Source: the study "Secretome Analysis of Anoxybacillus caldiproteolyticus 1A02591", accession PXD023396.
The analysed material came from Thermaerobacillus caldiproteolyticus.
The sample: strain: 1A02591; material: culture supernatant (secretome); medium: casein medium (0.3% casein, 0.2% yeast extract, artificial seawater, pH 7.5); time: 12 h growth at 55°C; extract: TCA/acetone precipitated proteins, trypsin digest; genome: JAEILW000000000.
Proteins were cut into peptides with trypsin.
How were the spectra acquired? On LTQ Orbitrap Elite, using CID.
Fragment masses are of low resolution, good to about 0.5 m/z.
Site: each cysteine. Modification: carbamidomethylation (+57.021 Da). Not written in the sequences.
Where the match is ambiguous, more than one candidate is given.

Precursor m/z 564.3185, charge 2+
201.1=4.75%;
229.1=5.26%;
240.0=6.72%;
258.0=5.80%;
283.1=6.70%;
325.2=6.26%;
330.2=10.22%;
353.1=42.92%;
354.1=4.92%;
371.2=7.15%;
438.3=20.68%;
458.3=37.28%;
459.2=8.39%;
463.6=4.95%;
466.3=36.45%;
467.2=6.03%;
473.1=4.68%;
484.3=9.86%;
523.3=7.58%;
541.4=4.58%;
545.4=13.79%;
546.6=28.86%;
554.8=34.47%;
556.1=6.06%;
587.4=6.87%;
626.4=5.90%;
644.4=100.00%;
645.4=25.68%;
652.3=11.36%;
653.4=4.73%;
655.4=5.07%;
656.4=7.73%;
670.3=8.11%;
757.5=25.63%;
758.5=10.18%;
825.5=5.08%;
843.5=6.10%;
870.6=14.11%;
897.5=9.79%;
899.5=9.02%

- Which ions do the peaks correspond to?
  y3 (330.2); y4 (458.3); y5 (587.4); y6 (644.4); y7 (757.5); y8 (870.6); b2 (258.0); b3 (371.2); b4 (484.3); b5 (541.4); b6 (670.3); y6-H2O (626.4); b2-H2O (240.0); b3-H2O (353.1); b4-H2O (466.3); b5-H2O (523.3); b6-H2O (652.3); y4 isotope (459.2); y6 isotope (645.4); y7 isotope (758.5)

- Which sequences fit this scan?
  EQLIGEKPTL (prob. 99%)